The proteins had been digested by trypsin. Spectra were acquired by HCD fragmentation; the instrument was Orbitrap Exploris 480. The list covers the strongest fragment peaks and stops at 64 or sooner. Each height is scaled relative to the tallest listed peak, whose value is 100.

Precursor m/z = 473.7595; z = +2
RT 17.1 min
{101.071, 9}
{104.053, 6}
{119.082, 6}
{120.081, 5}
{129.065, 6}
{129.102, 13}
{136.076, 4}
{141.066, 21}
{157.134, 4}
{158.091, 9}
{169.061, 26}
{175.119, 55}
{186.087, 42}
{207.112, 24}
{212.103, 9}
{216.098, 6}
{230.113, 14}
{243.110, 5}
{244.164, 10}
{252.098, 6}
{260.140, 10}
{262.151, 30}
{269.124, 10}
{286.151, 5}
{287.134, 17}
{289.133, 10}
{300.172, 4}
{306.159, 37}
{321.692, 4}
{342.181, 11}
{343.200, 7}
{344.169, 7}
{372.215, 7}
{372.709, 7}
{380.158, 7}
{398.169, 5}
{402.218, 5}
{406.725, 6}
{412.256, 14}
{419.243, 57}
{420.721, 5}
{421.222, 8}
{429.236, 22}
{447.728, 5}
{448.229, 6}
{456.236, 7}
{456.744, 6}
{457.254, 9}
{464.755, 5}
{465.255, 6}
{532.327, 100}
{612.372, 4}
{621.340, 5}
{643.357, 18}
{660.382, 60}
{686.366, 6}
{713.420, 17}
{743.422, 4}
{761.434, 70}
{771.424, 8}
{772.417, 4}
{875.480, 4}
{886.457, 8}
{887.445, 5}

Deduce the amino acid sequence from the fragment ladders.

The precursor at m/z 473.7595 with charge 2+ has a neutral mass of 945.504 Da.

Start at 19.018 (water plus a proton) and follow the y series from the C-terminus:
y1 175.119: +156.101 = R
y2 306.159: +131.040 = M
y3 419.243: +113.084 = L/I
y4 532.327: +113.084 = L/I
y5 660.382: +128.055 = Q
y6 761.434: +101.052 = T
y7 875.480: +114.046 = N
From the end of the y ladder to the whole peptide (MH+): 71.03 = A

b series, reading in from the N-terminus, initial value a proton (1.007):
b2 186.087: +185.080 = maybe A + N, or G + Q; order not shown
b3 287.134: +101.047 = T

This spectrum was matched to ANTQLIMR, which has a computed mass of 945.507 Da. The masses do not tell L from I, so that choice is not read from the ladders.

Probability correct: 99%
Annotated peaks:
  175.119 y1 +R
  306.159 y2 +M
  419.243 y3 +I
  532.327 y4 +L
  660.382 y5 +Q
  761.434 y6 +T
  875.480 y7 +N
  186.087 b2 +AN
  287.134 b3 +T
  289.133 y2-NH3
  402.218 y3-NH3
  643.357 y5-NH3
  743.422 y6-H2O
  372.215 y6-H2O^2
  372.709 y6-NH3^2
  429.236 y7-H2O^2
  169.061 b2-NH3
  269.124 b3-H2O
  398.169 b4-NH3
  158.091 a2
  464.755 prec-H2O^2
  212.103 int TQ-H2O
  216.098 int NT
  230.113 int TQ
  343.200 int TQL
  101.071 immonium Q
  104.053 immonium M